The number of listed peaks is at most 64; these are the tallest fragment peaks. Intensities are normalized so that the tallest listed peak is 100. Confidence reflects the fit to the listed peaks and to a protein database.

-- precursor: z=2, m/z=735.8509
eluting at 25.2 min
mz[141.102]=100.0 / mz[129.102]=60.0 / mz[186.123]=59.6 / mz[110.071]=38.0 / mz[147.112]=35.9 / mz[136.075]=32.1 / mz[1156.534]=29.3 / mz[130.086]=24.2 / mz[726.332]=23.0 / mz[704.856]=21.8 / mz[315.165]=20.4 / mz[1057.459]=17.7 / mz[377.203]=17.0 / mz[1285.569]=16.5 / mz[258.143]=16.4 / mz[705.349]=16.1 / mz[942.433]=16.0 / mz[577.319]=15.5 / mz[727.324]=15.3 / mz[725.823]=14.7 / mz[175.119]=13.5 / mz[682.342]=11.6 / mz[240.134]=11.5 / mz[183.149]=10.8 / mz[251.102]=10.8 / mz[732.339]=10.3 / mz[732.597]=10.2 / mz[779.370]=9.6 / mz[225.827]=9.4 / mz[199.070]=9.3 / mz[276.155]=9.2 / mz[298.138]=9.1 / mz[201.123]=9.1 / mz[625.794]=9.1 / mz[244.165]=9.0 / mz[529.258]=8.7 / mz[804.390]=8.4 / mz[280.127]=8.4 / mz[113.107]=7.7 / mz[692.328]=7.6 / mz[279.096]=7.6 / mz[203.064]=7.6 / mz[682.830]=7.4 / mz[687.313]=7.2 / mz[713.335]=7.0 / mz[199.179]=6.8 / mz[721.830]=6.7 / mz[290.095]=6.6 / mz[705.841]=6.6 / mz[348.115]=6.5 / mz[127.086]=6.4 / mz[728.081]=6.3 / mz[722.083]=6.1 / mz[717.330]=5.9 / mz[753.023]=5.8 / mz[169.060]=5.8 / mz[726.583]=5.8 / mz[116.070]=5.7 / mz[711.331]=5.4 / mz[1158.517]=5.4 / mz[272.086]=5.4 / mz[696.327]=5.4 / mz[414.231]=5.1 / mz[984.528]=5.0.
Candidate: [Carbamidomethyl]-KEVDYSDSLTEK
Reliability: weak
Other contenders: K[Carbamidomethyl]EVDYSDSLTEK [very weak]
The site of the modification is ambiguous.
Protein match: SWI/SNF-related matrix-associated actin-dependent regulator of chromatin subfamily A member 4 (SMARCA4, P51532)
Ions assigned, assuming the first:
| m/z | ion |
|---|---|
| 147.112 | y1 +K |
| 276.155 | y2 +E |
| 377.203 | y3 +T |
| 577.319 | y5 +SL |
| 942.433 | y8 +YSD |
| 1057.459 | y9 +D |
| 1156.534 | y10 +V |
| 1285.569 | y11 +E |
| 186.123 | b1 +[Carbamidomethyl]-K |
| 315.165 | b2 +E |
| 414.231 | b3 +V |
| 529.258 | b4 +D |
| 692.328 | b5 +Y |
| 779.370 | b6 +S |
| 129.102 | y1-H2O |
| 130.086 | y1-NH3 |
| 258.143 | y2-H2O |
| 298.138 | b2-NH3 |
| 727.324 | precursor-NH3 2+ |
| 272.086 | SDS-H2O internal |
| 290.095 | SDS internal |
| 136.075 | immonium Y |

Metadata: organism=Homo sapiens. The protein sample was treated with trypsin for digestion. Data were collected with HCD fragmentation on Q Exactive.